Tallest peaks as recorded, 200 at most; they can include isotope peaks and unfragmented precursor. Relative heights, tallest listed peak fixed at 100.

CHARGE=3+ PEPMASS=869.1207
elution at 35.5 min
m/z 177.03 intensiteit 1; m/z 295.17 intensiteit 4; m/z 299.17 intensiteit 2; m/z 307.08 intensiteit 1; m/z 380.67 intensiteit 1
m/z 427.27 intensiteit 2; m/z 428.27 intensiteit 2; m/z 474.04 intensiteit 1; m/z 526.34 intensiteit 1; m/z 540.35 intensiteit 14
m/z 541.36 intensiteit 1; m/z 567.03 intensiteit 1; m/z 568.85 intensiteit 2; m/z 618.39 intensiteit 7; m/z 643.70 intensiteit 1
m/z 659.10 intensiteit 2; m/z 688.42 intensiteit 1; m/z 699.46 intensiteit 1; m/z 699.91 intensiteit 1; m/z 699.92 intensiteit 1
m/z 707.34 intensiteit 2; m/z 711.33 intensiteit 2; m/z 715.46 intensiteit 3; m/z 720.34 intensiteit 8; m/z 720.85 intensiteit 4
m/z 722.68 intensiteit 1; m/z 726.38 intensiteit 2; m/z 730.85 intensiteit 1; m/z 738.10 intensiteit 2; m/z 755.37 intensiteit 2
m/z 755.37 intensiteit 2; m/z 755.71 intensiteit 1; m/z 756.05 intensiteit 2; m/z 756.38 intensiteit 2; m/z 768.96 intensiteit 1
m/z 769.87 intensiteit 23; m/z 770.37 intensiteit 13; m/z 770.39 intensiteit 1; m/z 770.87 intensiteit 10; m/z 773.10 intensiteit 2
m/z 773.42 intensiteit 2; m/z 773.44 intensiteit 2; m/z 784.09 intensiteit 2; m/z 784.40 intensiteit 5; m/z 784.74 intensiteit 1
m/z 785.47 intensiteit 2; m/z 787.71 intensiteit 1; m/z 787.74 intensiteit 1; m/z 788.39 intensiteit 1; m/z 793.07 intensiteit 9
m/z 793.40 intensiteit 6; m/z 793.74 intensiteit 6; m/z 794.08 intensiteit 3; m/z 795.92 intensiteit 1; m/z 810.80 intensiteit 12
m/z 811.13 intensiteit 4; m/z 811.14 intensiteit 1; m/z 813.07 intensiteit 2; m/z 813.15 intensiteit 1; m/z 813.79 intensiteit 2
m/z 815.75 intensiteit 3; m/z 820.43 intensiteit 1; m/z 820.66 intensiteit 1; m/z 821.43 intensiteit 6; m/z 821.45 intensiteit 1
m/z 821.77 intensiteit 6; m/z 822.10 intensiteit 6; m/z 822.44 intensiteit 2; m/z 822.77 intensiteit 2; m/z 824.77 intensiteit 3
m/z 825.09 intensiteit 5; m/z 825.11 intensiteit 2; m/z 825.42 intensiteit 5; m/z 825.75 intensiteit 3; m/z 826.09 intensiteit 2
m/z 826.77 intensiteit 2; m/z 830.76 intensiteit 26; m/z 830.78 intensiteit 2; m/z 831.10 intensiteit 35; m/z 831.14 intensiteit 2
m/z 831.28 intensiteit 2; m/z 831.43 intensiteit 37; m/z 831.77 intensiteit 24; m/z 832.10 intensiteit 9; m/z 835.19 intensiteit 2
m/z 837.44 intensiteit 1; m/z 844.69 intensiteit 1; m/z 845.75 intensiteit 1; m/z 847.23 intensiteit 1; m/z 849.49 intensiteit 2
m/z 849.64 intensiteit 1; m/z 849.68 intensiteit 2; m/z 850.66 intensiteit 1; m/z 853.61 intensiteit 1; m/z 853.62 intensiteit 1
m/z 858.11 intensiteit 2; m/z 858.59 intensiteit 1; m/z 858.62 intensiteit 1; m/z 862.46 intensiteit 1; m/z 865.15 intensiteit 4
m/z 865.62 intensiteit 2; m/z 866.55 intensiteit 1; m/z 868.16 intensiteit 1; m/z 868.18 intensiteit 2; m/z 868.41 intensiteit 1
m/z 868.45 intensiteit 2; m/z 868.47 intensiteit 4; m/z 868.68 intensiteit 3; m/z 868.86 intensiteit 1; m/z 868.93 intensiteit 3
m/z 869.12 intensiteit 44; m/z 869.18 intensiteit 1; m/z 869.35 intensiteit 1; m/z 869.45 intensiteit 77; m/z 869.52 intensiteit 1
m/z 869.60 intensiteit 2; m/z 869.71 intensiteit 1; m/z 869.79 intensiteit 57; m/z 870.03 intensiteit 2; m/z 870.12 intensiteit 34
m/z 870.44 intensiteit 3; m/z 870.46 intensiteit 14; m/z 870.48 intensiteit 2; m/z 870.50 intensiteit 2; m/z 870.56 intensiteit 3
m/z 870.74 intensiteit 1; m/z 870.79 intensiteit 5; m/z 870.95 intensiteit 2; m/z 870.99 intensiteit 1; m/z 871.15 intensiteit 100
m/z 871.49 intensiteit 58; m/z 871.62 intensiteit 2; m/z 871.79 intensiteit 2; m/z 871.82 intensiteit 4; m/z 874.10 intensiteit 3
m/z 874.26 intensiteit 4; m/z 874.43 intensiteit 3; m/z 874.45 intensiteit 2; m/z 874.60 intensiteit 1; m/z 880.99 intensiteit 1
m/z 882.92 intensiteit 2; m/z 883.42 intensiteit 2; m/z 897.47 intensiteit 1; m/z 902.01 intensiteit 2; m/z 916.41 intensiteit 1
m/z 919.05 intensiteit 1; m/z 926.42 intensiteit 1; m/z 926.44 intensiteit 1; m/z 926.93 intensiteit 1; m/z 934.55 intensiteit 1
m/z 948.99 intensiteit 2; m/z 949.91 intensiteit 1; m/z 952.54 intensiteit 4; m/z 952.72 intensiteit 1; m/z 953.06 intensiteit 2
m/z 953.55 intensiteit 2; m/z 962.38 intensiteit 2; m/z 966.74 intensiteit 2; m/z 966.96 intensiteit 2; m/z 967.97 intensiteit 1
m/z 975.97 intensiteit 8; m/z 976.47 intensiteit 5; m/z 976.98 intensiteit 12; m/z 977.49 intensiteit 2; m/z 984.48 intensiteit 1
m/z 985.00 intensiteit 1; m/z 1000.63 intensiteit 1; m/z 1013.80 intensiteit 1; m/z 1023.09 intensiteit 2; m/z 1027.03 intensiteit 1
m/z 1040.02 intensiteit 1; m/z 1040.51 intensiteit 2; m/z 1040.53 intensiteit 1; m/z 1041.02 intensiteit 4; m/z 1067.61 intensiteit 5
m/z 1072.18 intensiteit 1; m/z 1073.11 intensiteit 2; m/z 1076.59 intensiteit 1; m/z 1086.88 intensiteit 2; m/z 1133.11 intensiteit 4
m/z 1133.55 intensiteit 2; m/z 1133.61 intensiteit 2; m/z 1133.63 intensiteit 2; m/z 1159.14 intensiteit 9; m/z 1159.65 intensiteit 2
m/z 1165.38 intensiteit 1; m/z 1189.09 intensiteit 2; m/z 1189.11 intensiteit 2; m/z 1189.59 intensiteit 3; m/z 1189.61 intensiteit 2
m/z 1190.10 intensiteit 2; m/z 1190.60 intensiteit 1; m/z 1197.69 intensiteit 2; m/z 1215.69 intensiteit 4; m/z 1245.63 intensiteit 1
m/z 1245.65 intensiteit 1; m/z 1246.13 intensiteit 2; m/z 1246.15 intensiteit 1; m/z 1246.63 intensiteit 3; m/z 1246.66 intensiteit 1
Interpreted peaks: 1067.61 y10, 1040.51 y18^2, 821.77 y21^3, 720.34 b12^2, 769.87 b13^2, 882.92 b15^2, 926.42 b16^2, 975.97 b17^2, 1040.02 b18^2, 1189.11 b21^2, 1245.65 b22^2, 952.54 y9-18, 711.33 b12-18^2, 966.96 b17-18^2, 869.12 precursor^3, 720.85 b12^2 iso1, 770.37 b13^2 iso1, 770.87 b13^2 iso2, 822.10 y21^3 iso1, 822.44 y21^3 iso2, 822.77 y21^3 iso3, 869.45 precursor^3 iso1, 883.42 b15^2 iso1, 953.55 y9-18 iso1, 976.47 b17^2 iso1, 1040.53 b18^2 iso1, 1041.02 y18^2 iso1, 1189.61 b21^2 iso1, 1190.10 b21^2 iso2, 1190.60 b21^2 iso3, 1246.15 b22^2 iso1
Peptide: AALRNYEYYASHVPESVKNALIP (90%)
PTMs: none
Molecular formula: C119H181N31O35
Calculated mass: 2604.3336 Da
Explained intensity: 25%
Backbone bonds with an ion: 10 of 22
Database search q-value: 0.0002
Protein: 3'(2'),5'-bisphosphate nucleotidase 1 (Bpnt1, Q9Z0S1)
Taxon: Mus musculus
Stretches of unproven order: L3-N5, Y6-H12, P14-E15, N19-L21

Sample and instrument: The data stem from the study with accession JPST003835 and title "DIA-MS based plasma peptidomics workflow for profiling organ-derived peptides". The sample analysed here came from Mus musculus. The peptides were analyzed without enzymatic digestion. The instrument used was timsTOF HT.